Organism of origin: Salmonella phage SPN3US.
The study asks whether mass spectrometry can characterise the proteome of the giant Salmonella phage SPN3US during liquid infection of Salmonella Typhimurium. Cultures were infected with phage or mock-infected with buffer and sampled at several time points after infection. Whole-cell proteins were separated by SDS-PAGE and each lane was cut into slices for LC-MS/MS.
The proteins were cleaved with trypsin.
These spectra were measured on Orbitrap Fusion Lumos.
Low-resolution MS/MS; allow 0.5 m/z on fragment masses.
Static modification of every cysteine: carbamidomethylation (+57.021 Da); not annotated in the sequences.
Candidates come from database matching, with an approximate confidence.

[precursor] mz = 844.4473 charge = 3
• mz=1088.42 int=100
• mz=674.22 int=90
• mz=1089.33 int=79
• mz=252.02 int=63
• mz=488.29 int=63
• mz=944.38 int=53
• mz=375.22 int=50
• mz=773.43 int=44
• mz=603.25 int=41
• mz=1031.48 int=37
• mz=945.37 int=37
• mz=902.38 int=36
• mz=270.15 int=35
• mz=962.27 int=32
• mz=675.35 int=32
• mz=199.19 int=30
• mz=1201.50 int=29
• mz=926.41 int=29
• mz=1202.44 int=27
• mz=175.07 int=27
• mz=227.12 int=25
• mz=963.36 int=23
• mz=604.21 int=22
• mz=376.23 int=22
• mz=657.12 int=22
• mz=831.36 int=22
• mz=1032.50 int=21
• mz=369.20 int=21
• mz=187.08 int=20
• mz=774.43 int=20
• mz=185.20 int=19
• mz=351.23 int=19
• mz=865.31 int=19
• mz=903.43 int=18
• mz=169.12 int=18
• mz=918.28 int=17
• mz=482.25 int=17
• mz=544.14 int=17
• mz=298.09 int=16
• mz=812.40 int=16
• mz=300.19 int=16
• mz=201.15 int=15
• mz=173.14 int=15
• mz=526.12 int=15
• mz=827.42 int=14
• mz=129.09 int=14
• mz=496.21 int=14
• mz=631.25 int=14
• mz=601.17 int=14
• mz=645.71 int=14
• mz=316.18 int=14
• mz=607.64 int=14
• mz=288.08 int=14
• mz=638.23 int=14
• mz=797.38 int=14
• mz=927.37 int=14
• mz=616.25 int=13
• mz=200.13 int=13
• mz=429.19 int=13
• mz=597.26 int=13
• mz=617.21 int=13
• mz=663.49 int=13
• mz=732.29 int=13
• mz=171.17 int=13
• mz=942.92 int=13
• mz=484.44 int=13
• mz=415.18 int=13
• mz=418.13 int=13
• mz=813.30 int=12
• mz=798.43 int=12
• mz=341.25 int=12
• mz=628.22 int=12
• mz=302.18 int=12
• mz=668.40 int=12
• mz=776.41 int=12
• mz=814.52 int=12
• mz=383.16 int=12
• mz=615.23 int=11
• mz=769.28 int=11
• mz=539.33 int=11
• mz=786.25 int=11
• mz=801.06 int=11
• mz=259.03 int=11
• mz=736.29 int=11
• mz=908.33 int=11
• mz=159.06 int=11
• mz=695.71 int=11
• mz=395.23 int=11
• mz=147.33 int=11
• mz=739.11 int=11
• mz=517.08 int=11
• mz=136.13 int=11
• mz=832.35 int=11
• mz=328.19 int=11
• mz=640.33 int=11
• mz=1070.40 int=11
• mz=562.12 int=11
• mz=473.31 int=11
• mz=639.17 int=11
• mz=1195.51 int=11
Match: LLTTDMTSVPATVIGEEVADLSLR
Estimated probability: 0.99
Elemental formula: C109H187N27O39S; Intensity explained: 47%; Bond coverage: 15 of 23; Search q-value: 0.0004; Neutral mass: 2530.320 Da; Residues the ladder does not order: D5-T12
Peaks accounted for: y1 = 175.07 | a2 = 199.19 | b2 = 227.12 | y2-H2O = 270.15 | y2 = 288.08 | a3 = 300.19 | b3 = 328.19 | y3 = 375.22 | b4 = 429.19 | y4 = 488.29 | y5 = 603.25 | y5 isotope = 604.21 | b12^2 = 616.25 | y6 = 674.22 | y7 = 773.43 | y7 isotope = 774.43 | b7 or y15-H2O^2 = 776.41 | y8 = 902.38 | y8 isotope = 903.43 | b9-H2O = 944.38 | b9-H2O isotope = 945.37 | y9 = 1031.48 | y9 isotope = 1032.50 | y10 = 1088.42 | y10 isotope = 1089.33 | y11 = 1201.50 | y11 isotope = 1202.44